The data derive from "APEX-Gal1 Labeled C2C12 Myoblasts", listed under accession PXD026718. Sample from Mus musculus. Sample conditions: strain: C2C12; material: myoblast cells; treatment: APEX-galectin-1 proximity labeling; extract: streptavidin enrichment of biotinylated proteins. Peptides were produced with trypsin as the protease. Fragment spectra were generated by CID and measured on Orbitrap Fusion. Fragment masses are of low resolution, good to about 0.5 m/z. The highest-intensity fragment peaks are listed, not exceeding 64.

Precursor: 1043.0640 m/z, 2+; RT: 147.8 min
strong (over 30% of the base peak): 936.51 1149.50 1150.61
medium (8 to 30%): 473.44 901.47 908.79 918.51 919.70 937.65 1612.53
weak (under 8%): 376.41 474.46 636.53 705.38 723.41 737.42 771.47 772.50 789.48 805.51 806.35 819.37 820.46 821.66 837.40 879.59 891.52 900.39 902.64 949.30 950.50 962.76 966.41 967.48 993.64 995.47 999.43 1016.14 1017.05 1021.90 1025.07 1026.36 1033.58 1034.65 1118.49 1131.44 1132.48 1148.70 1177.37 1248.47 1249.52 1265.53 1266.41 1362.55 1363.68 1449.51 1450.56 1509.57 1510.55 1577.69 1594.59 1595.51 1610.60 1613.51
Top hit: TLLFTFNVPGSGNTYPK[TMT6plex]
Reliability: confident, 99%
Modified residues: a TMT 6/10/11-plex tag on K17
Monoisotopic mass: 2084.1145 Da
Precursor mass error: -0.5 ppm
Share of listed intensity explained: 75%
Bonds covered: 12 of 16
From protein: PAT complex subunit CCDC47 (Ccdc47, Q9D024)
Protein positions: 358-374
Organism: Mus musculus
Measured neutral mass: 2084.113 Da
Labelled peaks:
m/z 376.41: y_1
m/z 473.44: y_2
m/z 636.53: y_3
m/z 737.42: y_4
m/z 908.79: y_6
m/z 995.47: y_7
m/z 1149.50: y_9
m/z 1248.47: y_10
m/z 1362.55: y_11
m/z 1509.57: y_12
m/z 879.59: y_14^2
m/z 936.51: b_8
m/z 1033.58: b_9
m/z 1449.51: b_14
m/z 1612.53: b_15
m/z 1131.44: y_9-H2O
m/z 1132.48: y_9-NH3
m/z 705.38: b_6-H2O
m/z 819.37: b_7-H2O
m/z 820.46: b_7-NH3
m/z 918.51: b_8-H2O
m/z 474.46: y_2 M+1
m/z 937.65: b_8 M+1
m/z 1034.65: b_9 M+1
m/z 1150.61: y_9 M+1
m/z 1249.52: y_10 M+1
m/z 1363.68: y_11 M+1
m/z 1450.56: b_14 M+1
m/z 1510.55: y_12 M+1
m/z 1613.51: b_15 M+1